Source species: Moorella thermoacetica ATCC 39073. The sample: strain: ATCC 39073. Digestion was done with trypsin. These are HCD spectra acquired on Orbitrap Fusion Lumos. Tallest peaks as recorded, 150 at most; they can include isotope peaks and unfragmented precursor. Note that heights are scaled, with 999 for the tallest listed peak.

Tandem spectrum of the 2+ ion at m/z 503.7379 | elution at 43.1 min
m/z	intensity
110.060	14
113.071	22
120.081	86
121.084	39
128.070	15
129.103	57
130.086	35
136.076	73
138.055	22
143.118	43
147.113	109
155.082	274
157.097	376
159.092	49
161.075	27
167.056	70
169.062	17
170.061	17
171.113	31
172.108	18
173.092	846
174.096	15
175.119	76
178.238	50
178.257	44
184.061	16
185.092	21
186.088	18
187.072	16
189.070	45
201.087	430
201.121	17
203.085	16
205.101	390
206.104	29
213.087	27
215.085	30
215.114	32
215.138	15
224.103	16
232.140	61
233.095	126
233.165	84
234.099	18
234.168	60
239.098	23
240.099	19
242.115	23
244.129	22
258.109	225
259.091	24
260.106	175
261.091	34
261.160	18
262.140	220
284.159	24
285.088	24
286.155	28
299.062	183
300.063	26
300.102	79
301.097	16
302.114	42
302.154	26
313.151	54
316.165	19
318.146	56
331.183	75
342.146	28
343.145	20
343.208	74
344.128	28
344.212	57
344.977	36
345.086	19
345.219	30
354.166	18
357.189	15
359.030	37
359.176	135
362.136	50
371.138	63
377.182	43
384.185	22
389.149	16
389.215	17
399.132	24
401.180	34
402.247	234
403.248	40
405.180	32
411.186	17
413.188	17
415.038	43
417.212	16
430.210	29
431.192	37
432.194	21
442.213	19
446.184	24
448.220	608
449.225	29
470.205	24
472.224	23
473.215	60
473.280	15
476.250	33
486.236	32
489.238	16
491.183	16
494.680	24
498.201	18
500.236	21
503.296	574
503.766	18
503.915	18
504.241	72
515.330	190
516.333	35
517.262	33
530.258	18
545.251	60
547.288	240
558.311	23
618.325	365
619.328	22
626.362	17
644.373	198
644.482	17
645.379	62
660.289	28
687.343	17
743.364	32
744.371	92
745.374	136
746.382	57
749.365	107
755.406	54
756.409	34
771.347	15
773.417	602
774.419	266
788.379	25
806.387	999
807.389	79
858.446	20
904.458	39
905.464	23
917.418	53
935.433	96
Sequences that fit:
  AEGMAVWDK (almost certain, 99%)
Modified residues: none; Chemical formula: C44H67N11O14S; Theoretical neutral mass: 1005.4590 Da; Mass error: +2.3 ppm; Intensity explained: 44%; Backbone bonds with an ion: 8 of 8
Identified fragments:
y7	806.387
a2	173.092
y3	448.220
b2	201.087
y5	618.325
y4	547.288
b3	258.109
y2	262.140
GMA internal	260.106
GMAV internal	359.176
y1	147.113
y6	749.365
y8	935.433
y7 iso1	807.389
b4-H2O	371.138
y1-H2O	129.103
y8-H2O	917.418
imm. W	159.092
GM internal	189.070
AV-CO internal	143.118
WD internal	302.114
y3-NH3	431.192
y1-NH3	130.086
VWD internal	401.180
AV internal	171.113
y3 iso1	449.225
y3-H2O	430.210
VW internal	286.155
GM-CO internal	161.075
MAV internal	302.154
y7-H2O	788.379
y5 iso1	619.328
y2-H2O	244.129
y3-NH3 iso1	432.194
y4-NH3	530.258
EG-H2O internal	169.062
EG internal	187.072
b4	389.149
MA internal	203.085
a2 iso1	174.096